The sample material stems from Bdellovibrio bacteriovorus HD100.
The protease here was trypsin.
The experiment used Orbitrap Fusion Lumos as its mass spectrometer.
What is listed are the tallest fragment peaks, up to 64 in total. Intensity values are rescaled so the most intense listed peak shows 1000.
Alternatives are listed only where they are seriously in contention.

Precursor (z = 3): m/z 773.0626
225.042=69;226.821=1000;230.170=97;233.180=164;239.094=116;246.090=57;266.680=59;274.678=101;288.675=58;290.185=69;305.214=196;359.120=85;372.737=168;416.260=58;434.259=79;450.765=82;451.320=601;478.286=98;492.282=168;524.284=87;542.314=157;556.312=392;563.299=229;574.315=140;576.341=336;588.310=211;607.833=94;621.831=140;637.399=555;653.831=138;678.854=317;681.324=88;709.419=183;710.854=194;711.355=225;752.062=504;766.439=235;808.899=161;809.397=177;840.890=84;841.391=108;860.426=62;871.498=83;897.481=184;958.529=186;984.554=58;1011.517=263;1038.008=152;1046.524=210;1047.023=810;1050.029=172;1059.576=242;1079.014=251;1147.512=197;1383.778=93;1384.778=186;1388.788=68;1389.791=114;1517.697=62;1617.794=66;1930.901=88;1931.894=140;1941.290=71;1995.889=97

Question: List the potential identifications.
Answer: (tmtpro)-RDPVAGM(ox)QMNMEWK(tmtpro) (prob. 99%)

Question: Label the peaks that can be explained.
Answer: b2++ 288.675, intact tag 305.214, b6++ 450.765, y1+ 451.320, b7++ 524.284, b2+ 576.341, b8++ 588.310, y2+ 637.399, b9++ 653.831, b10++ 710.854, b10++ isotope 711.355, y3+ 766.439, b12++ 840.890, b12++ isotope 841.391, y4+ 897.481, y5+ 1011.517
Probable co-eluting peptide: (tmtpro)-EEPEAGDDITSQEVVLGAR, charge 3, m/z 773.73; its peaks: y4+ 416.260, b2+ 563.299, b5+ 860.426, y8+ 871.498, y9+ 958.529, y10+ 1059.576, b8+ 1147.512